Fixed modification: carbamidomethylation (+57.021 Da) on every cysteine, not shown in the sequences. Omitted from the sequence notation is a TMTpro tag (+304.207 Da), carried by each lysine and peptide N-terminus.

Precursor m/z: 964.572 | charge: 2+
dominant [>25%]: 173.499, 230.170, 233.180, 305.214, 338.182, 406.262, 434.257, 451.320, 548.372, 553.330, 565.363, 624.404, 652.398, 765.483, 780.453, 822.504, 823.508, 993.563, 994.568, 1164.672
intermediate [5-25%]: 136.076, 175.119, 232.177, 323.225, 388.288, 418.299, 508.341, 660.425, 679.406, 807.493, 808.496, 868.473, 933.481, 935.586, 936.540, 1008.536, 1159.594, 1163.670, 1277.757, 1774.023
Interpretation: TFVIGIGGVTNGGK
Certainty: 0.99
Modified residues: only the fixed ones
Theoretical neutral mass: 1927.1388 Da
Matched intensity: 51%
Bonds covered: 12 of 13
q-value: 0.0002
Residues the ladder does not order: G8-V9
Fragment matches: whole tag 305.214; b1 406.262; y1 451.320; y2 508.341; b2 553.330; y3 565.363; a3 624.404; b3 652.398; y4 679.406; b4 765.483; y5 780.453; b5 822.504; b6 935.586; y7 936.540; y8 993.563; y8 M+1 994.568; y10 1163.670

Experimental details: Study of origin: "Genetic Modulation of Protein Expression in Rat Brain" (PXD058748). The sample was taken from Rattus norvegicus. The sample: material: whole brain. Proteins were digested with trypsin. Fragment spectra were generated by HCD and measured on Orbitrap Fusion.